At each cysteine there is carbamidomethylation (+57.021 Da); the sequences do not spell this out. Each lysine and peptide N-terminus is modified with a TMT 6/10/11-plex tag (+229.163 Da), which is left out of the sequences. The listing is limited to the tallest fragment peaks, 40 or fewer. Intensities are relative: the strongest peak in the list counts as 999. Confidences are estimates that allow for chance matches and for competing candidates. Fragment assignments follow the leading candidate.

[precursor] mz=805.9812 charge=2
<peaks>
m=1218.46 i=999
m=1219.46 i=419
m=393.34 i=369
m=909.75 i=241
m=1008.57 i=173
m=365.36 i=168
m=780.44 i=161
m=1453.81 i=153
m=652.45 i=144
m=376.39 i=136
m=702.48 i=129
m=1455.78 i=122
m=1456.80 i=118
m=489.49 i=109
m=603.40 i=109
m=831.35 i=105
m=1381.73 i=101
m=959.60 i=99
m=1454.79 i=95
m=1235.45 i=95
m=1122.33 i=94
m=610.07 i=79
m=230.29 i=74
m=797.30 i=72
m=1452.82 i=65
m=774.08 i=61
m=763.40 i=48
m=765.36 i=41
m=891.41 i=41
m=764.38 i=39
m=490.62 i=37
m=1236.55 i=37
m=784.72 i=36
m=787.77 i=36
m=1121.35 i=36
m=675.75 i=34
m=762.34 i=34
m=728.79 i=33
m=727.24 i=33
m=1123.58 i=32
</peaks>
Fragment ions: 376.39 [y1] | 489.49 [y2] | 652.45 [y3] | 780.44 [y4] | 909.75 [y5] | 1008.57 [y6] | 1218.46 [y8] | 610.07 [y8 2+] | 393.34 [b1] | 603.40 [b3] | 702.48 [b4] | 831.35 [b5] | 959.60 [b6] | 1122.33 [b7] | 1235.45 [b8] | 763.40 [y4-NH3] | 891.41 [y5-H2O] | 365.36 [a1] | 490.62 [y2 iso1] | 1219.46 [y8 iso1] | 1236.55 [b8 iso1]
Ranked matches:
* YPIVEQYLK (prob. 99%)
Chemical formula: C72[13C]8H125N13[15N]2O19
Precursor error: -0.4 ppm
Cleavages seen: 7 of 8
From protein: Pannexin-1 (PANX1, Q96RD7)
Order taken from the database: P2-I3

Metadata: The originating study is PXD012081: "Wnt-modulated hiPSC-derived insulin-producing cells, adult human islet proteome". Source organism: Homo sapiens. Recorded for this sample: run type: fraction series; material: hiPSC-derived pancreatic endocrine cells and adult pancreatic islets (mixed in TMT pool); extract: basic pH reversed-phase peptide fraction. The protein sample was treated with trypsin for digestion. For these measurements the instrument was Orbitrap Fusion and fragmentation was done by CID. Fragment masses are of low resolution, good to about 0.5 m/z.